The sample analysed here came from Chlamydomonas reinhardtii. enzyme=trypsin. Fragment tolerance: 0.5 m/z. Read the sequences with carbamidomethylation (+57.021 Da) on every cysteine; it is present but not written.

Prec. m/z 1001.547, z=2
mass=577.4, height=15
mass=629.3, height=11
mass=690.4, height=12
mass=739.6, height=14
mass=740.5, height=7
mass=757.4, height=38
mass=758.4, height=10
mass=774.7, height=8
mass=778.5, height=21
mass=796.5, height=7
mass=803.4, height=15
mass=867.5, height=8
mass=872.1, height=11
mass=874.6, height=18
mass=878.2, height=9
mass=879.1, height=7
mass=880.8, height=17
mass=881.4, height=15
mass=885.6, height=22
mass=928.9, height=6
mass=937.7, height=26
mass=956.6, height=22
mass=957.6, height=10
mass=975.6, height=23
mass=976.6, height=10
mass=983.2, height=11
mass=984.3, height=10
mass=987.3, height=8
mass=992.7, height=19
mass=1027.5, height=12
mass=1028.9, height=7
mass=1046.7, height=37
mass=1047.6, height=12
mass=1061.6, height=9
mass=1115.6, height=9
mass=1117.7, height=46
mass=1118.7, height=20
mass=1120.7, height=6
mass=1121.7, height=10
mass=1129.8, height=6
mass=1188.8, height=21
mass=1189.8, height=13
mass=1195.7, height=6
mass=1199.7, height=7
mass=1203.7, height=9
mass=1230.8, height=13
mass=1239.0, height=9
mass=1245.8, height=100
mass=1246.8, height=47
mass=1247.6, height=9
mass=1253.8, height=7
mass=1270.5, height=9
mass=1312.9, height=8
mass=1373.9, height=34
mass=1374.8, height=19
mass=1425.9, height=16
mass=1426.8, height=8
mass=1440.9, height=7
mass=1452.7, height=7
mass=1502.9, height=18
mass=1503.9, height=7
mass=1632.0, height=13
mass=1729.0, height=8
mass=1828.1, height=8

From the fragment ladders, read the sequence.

Converting the precursor at m/z 1001.547 (2+) to neutral mass gives 2001.079 Da.

The y series goes from the C-terminus, and its starting value is water plus a proton (19.018):
y? 577.4: +558.4 = a stretch that the mass alone does not identify
y? 690.4: +113.0 = L/I
y? 803.4: +113.0 = L/I
y? 874.6: +71.2 = A
y? 975.6: +101.0 = T
y? 1046.7: +71.1 = A
y? 1117.7: +71.0 = A
y? 1188.8: +71.1 = A
y? 1245.8: +57.0 = G
y? 1373.9: +128.1 = K/Q
y? 1502.9: +129.0 = E
y? 1632.0: +129.1 = E
Step from the final y ion to the whole peptide (MH+): 370.1 = a stretch that the mass alone does not identify

The b-ion series, read from the N-terminus, with a start of 1.007 (one proton):
b? 629.3: +628.3 = a stretch that the mass alone does not identify
b? 757.4: +128.1 = K/Q
b? 885.6: +128.2 = maybe K/Q, or A + G; order not shown
b? 956.6: +71.0 = A
b? 1027.5: +70.9 = A
b? 1199.7: +172.2 = maybe A + T, or D + G; order not shown
b? 1312.9: +113.2 = L/I
b? 1425.9: +113.0 = L/I
b? 1729.0: +303.1 = maybe F + R, or M(+15.99) + R; order not shown
b? 1828.1: +99.1 = V
Beyond the last b ion, up to the whole peptide (MH+, less water): 156.0 = R

Combined: <gap 370.1>EE(K/Q)GAAATALL<gap 303.1>VR. These steps give only the mass of each gap. L = Leu or Ile.

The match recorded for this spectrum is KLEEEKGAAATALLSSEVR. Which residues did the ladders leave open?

370.1 = KLE (calculated 370.222)
303.1 = SSE (calculated 303.107)
Its calculated mass is 2001.074 Da, and the precursor gives 2001.079.

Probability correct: 0.99
Peak identities: y5 (577.4), b5 (629.3), y6 (690.4), b6-H2O (739.6), b6 (757.4), b6 isotope (758.4), b7-H2O (796.5), y7 (803.4), b8-H2O (867.5), y8 (874.6), b8 (885.6), y18²⁺ (937.7), b9 (956.6), b9 isotope (957.6), y9 (975.6), y9 isotope (976.6), p-H2O²⁺ (992.7), b10 (1027.5), y10 (1046.7), y10 isotope (1047.6), y11 (1117.7), y11 isotope (1118.7), y12 (1188.8), y12 isotope (1189.8), b12 (1199.7), y13 (1245.8), y13 isotope (1246.8), b13 (1312.9), y14 (1373.9), y14 isotope (1374.8), b14 (1425.9), b14 isotope (1426.8), y15 (1502.9), y15 isotope (1503.9), y16 (1632.0), b17 (1729.0), b18 (1828.1)